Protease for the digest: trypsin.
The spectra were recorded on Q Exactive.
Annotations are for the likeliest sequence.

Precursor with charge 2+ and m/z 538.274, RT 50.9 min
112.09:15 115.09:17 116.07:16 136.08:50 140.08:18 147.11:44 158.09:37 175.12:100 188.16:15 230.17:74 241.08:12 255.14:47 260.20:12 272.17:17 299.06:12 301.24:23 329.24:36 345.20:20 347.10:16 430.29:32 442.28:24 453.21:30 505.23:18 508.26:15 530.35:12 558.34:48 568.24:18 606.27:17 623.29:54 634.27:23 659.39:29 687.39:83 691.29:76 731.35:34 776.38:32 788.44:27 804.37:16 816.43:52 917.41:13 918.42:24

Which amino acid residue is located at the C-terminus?
Arginine, R.

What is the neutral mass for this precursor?
1074.533 Da, found by subtracting 1.00728 from the m/z and multiplying the difference by 2.

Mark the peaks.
[(175.12, "y1"), (691.29, "b4"), (230.17, "whole tag"), (255.14, "y2-NH3"), (158.09, "y1-NH3"), (731.35, "y6"), (776.38, "a5"), (442.28, "y4"), (634.27, "b3"), (345.20, "b1"), (505.23, "b2"), (272.17, "y2"), (606.27, "a3"), (804.37, "b5"), (347.10, "internal-C(+57.02)EG"), (112.09, "R-NH3 immonium")]

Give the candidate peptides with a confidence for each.
- (+229.16)-DC(+57.02)EGLPR	99%

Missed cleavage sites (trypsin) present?
The peptide contains none.

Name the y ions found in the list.
y1, y2, y4 and y6.

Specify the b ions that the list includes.
b1, b2, b3, b4 and b5.